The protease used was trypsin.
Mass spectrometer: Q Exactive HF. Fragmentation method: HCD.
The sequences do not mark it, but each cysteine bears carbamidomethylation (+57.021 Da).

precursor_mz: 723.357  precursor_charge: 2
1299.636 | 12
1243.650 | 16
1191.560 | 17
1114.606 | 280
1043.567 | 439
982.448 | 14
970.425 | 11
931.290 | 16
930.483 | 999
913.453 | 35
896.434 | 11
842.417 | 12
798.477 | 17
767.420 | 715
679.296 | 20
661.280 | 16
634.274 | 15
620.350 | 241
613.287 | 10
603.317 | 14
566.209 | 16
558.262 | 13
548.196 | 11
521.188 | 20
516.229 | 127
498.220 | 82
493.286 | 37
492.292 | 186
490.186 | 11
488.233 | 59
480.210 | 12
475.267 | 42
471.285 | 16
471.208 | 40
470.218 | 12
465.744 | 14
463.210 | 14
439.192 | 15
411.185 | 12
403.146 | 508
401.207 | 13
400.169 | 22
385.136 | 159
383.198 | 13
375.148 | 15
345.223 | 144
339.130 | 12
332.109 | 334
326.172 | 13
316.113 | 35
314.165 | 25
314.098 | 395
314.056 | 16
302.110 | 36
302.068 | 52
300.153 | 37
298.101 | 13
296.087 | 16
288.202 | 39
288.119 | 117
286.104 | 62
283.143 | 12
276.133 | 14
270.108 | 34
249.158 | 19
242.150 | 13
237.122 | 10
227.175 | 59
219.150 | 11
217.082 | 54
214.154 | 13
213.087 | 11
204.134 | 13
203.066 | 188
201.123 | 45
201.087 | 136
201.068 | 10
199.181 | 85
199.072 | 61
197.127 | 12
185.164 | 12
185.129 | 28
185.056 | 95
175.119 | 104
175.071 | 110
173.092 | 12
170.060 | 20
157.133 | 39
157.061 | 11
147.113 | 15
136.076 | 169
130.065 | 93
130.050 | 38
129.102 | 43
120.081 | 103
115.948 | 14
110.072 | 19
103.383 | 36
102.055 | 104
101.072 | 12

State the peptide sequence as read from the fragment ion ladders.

From precursor m/z 723.357 and charge 2+, the neutral mass comes to 1444.699 Da.

y series, C-terminal residue first, counted from water plus a proton (19.018):
y1 175.119: +156.101 = R
y2 288.202: +113.083 = L/I
y3 345.223: +57.021 = G
y4 492.292: +147.069 = F
y5 620.350: +128.058 = Q
y6 767.420: +147.070 = F
y7 930.483: +163.063 = Y
y8 1043.567: +113.084 = L/I
y9 1114.606: +71.039 = A
y10 1243.650: +129.044 = E
What is left from the last y ion to MH+: 202.06 = a gap that could be D + S

b series, reading in from the N-terminus, initial value a proton (1.007):
b2 203.066: +202.059 = a gap that could be A + M, or D + S
b3 332.109: +129.043 = E
b4 403.146: +71.037 = A
b5 516.229: +113.083 = L/I
b6 679.296: +163.067 = Y

From these steps alone: [202.059 Da]EALYFQFGLR. Each L may be isoleucine.

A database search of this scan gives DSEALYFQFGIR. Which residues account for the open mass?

202.059 = DS (calculated 202.059)
Calculated mass 1444.699 Da; observed 1444.699 Da.

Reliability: 99%
What each peak is:
101.072	imm. Q
102.055	imm. E
120.081	imm. F
136.076	imm. Y
157.133	internal AL-CO
173.092	internal EA-CO
175.071	a(2)+
175.119	y(1)+
185.056	b(2)-H2O+
185.129	internal AL
199.072	internal SE-H2O
201.087	internal EA
203.066	b(2)+
217.082	internal SE
270.108	internal SEA-H2O
276.133	internal FQ
288.119	internal SEA
288.202	y(2)+
314.098	b(3)-H2O+
332.109	b(3)+
345.223	y(3)+
375.148	a(4)+
385.136	b(4)-H2O+
403.146	b(4)+
465.744	y(7)++
475.267	y(4)-NH3+
488.233	a(5)+
492.292	y(4)+
498.220	b(5)-H2O+
516.229	b(5)+
620.350	y(5)+
661.280	b(6)-H2O+
679.296	b(6)+
767.420	y(6)+
913.453	y(7)-NH3+
930.483	y(7)+
1043.567	y(8)+
1114.606	y(9)+
1243.650	y(10)+